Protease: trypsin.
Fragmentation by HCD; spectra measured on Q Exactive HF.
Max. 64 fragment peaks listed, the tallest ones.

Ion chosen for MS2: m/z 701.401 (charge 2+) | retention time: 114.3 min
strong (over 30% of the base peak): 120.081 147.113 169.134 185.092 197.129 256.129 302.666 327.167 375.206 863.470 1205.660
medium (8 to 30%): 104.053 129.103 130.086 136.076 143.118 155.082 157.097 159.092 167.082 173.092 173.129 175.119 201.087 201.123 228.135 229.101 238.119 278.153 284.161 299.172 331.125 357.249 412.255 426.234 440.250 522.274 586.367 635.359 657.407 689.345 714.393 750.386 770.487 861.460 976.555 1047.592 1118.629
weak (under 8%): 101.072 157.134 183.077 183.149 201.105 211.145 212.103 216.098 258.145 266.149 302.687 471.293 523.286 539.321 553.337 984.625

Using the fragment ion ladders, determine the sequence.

The 2+ precursor at m/z 701.401 corresponds to a neutral mass of 1400.787 Da.

Beginning at water plus a proton (19.018), read the y ions from the C-terminus:
y1 147.113: +128.095 = K
y2 278.153: +131.040 = M
y3 375.206: +97.053 = P
y4 522.274: +147.068 = F
y5 635.359: +113.085 = L/I
y6 750.386: +115.027 = D
y7 863.470: +113.084 = L/I
y8 976.555: +113.085 = L/I
y9 1047.592: +71.037 = A
y10 1118.629: +71.037 = A
y11 1205.660: +87.031 = S
Beyond the last y ion, up to the whole peptide (MH+): 196.13 = perhaps P + V (order unknown)

b ions: N-terminus first, starting mass one proton (1.007):
b2 197.129: +196.122 = perhaps P + V (order unknown)
b3 284.161: +87.032 = S
b5 426.234: +142.073 = tentatively A + A
b6 539.321: +113.087 = L/I

Putting the steps together: <gap 196.122>SAALLDLFPMK. This is not a full sequence. L is written for L/I.

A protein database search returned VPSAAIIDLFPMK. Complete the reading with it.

196.122 = VP (calculated 196.121)
Whole peptide: calculated 1400.774 Da, measured 1400.787.

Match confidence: 0.90
Peaks accounted for: 104.053 immonium M, 120.081 immonium F, 129.103 y1-H2O, 130.086 y1-NH3, 147.113 y1, 157.097 internal PS-CO, 167.082 internal PS-H2O, 169.134 a2, 185.092 internal PS, 197.129 b2, 201.105 internal PM-CO, 229.101 internal PM, 238.119 internal PSA-H2O, 256.129 internal PSA, 266.149 b3-H2O, 278.153 y2, 284.161 b3, 327.167 internal PSAA, 375.206 y3, 426.234 b5, 440.250 internal PSAAI, 522.274 y4, 539.321 b6, 553.337 internal PSAAII, 635.359 y5, 750.386 y6, 863.470 y7, 976.555 y8, 1047.592 y9, 1118.629 y10, 1205.660 y11